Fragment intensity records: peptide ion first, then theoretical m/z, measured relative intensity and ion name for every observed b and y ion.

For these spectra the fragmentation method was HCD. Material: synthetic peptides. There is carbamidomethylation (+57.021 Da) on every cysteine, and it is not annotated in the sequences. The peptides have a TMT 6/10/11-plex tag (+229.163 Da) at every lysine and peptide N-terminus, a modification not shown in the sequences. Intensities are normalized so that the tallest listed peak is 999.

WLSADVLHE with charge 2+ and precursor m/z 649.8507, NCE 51
148.060, 20 [y1+]
285.119, 519 [y2+]
416.250, 999 [b1+]
529.334, 390 [b2+]
616.366, 300 [b3+]
687.403, 130 [b4+]
802.430, 669 [b5+]

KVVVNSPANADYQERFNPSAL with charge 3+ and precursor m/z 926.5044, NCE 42
132.102, 70 [y1+]
203.139, 50 [y2+]
290.171, 30 [y3+]
294.218, 400 [b1++]
343.752, 769 [b2++]
387.224, 110 [y4+]
393.286, 999 [b3++]
442.820, 400 [b4++]
499.842, 629 [b5++]
543.358, 250 [b6++]
587.428, 430 [b1+]
591.884, 10 [b7++]
627.403, 60 [b8++]
684.424, 20 [b9++]
686.497, 240 [b2+]
719.943, 10 [b10++]
777.456, 20 [b11++]
785.565, 210 [b3+]
804.436, 60 [y7+]
884.633, 90 [b4+]
933.479, 20 [y8+]
998.676, 110 [b5+]
1061.537, 20 [y9+]
1085.708, 40 [b6+]
1224.601, 100 [y10+]
1339.628, 30 [y11+]
1410.665, 20 [y12+]

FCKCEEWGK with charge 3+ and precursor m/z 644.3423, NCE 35
376.276, 599 [y1+]
377.239, 370 [b1+]
433.297, 899 [y2+]
447.767, 210 [b3++]
527.783, 140 [b4++]
537.269, 120 [b2+]
592.304, 729 [b5++]
619.377, 929 [y3+]
656.825, 999 [b6++]
697.879, 220 [y7++]
748.419, 509 [y4+]
749.865, 240 [b7++]
777.894, 639 [y8++]
778.376, 529 [b8++]
877.462, 270 [y5+]
1037.492, 290 [y6+]
1312.643, 150 [b6+]

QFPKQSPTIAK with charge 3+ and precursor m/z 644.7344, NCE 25
358.229, 230 [b1+]
376.276, 110 [y1+]
379.752, 50 [y5++]
447.313, 160 [y2+]
480.308, 170 [b4++]
505.297, 310 [b2+]
544.337, 380 [b5++]
560.397, 100 [y3+]
587.853, 999 [b6++]
686.903, 210 [b8++]
714.453, 719 [y9++]
743.445, 190 [b9++]
758.497, 490 [y5+]
778.964, 110 [b10++]
787.987, 500 [y10++]
845.529, 190 [y6+]
973.588, 60 [y7+]

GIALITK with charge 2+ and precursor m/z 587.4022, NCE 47
287.192, 649 [b1+]
376.276, 300 [y1+]
400.276, 589 [b2+]
471.313, 999 [b3+]
477.323, 370 [y2+]
584.397, 619 [b4+]
590.407, 190 [y3+]
697.481, 150 [b5+]
703.492, 90 [y4+]
774.529, 80 [y5+]
798.529, 30 [b6+]
887.613, 20 [y6+]

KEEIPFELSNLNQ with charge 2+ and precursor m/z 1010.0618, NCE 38
147.076, 90 [y1+]
261.119, 180 [y2+]
575.278, 10 [y5+]
587.428, 160 [b1+]
601.863, 310 [b6++]
666.384, 999 [b7++]
688.362, 30 [y6+]
716.471, 150 [b2+]
722.926, 370 [b8++]
766.442, 220 [b9++]
823.464, 180 [b10++]
845.513, 759 [b3+]
880.006, 30 [b11++]
937.027, 20 [b12++]
958.597, 599 [b4+]
1055.650, 20 [b5+]
1202.719, 60 [b6+]
1331.761, 140 [b7+]
1444.845, 30 [b8+]
1531.877, 10 [b9+]
1645.920, 20 [b10+]

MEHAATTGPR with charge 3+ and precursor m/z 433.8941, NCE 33
175.119, 150 [y1+]
272.172, 60 [y2+]
314.160, 999 [b3++]
329.193, 80 [y3+]
349.678, 310 [b4++]
361.211, 40 [b1+]
385.197, 90 [b5++]
430.241, 170 [y4+]
490.253, 649 [b2+]
531.289, 310 [y5+]
602.326, 500 [y6+]
627.312, 180 [b3+]
673.363, 210 [y7+]

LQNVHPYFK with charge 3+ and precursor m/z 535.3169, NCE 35
343.254, 110 [b1+]
343.707, 20 [y3++]
376.276, 350 [y1+]
392.234, 579 [y4++]
411.245, 360 [b5++]
459.772, 40 [b6++]
460.763, 50 [y5++]
471.313, 180 [b2+]
523.344, 889 [y2+]
541.303, 50 [b7++]
585.356, 769 [b3+]
614.837, 10 [b8++]
631.348, 20 [y8++]
684.424, 999 [b4+]
686.407, 460 [y3+]
783.460, 939 [y4+]
821.483, 330 [b5+]
920.519, 20 [y5+]

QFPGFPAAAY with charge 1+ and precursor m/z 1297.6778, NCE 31
253.118, 10 [y2+]
324.155, 20 [y3+]
358.229, 669 [b1+]
492.245, 250 [y5+]
505.297, 979 [b2+]
602.350, 50 [b3+]
639.314, 50 [y6+]
659.371, 420 [b4+]
793.388, 300 [y8+]
806.440, 999 [b5+]
903.493, 50 [b6+]
940.456, 130 [y9+]
974.530, 250 [b7+]
1045.567, 250 [b8+]
1116.604, 180 [b9+]

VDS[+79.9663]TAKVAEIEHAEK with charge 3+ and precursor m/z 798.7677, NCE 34
329.239, 252 [b1+]
357.211, 441 [y4++]
376.276, 894 [y1+]
444.266, 936 [b2+]
505.318, 620 [y2+]
570.807, 305 [b6++]
576.355, 789 [y3+]
578.314, 158 [y8++]
620.341, 420 [b7++]
655.860, 231 [b8++]
713.414, 999 [y4+]
720.381, 757 [b9++]
806.477, 158 [y10++]
841.444, 515 [b11++]
842.457, 589 [y5+]
892.520, 515 [y12++]
909.974, 252 [b12++]
945.492, 126 [b13++]
955.541, 231 [y6+]
976.019, 305 [y13++]
1084.584, 263 [y7+]
1155.621, 242 [y8+]
1254.689, 137 [y9+]
1439.755, 158 [b9+]

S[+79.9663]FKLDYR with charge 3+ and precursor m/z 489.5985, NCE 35
175.119, 130 [y1+]
338.182, 999 [y2+]
397.169, 30 [b1+]
453.209, 10 [y3+]
462.279, 10 [y5++]
507.793, 40 [b4++]
535.813, 30 [y6++]
565.307, 370 [b5++]
646.838, 20 [b6++]

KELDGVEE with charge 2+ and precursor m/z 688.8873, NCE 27
148.060, 10 [y1+]
277.103, 30 [y2+]
472.794, 999 [b4++]
501.305, 130 [b5++]
550.839, 350 [b6++]
587.428, 20 [b1+]
615.361, 539 [b7++]
716.471, 20 [b2+]
944.582, 20 [b4+]
1001.603, 10 [b5+]
1100.672, 30 [b6+]

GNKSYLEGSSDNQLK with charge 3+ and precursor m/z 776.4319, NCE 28
287.192, 60 [b1+]
376.276, 919 [y1+]
379.750, 130 [b3++]
401.235, 40 [b2+]
423.266, 200 [b4++]
489.360, 519 [y2+]
504.798, 470 [b5++]
510.780, 20 [y7++]
539.291, 20 [y8++]
561.340, 519 [b6++]
617.418, 170 [y3+]
625.861, 999 [b7++]
654.372, 270 [b8++]
660.354, 20 [y10++]
697.888, 340 [b9++]
731.461, 559 [y4+]
741.404, 180 [b10++]
758.492, 20 [b3+]
798.917, 709 [b11++]
845.525, 20 [b4+]
846.488, 130 [y5+]
855.939, 140 [b12++]
919.968, 180 [b13++]
933.520, 120 [y6+]
976.510, 70 [b14++]
1008.588, 30 [b5+]
1020.552, 60 [y7+]
1077.574, 300 [y8+]
1206.616, 70 [y9+]
1250.714, 30 [b7+]
1319.700, 30 [y10+]

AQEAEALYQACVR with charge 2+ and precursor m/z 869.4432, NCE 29
175.119, 619 [y1+]
301.207, 529 [b1+]
429.266, 200 [b2+]
558.308, 739 [b3+]
629.346, 270 [b4+]
758.388, 569 [b5+]
796.377, 230 [y6+]
829.425, 689 [b6+]
909.461, 440 [y7+]
942.509, 999 [b7+]
980.498, 599 [y8+]
1105.573, 490 [b8+]
1109.541, 300 [y9+]
1180.578, 709 [y10+]
1233.631, 480 [b9+]
1309.620, 240 [y11+]
1437.679, 809 [y12+]
1563.767, 200 [b12+]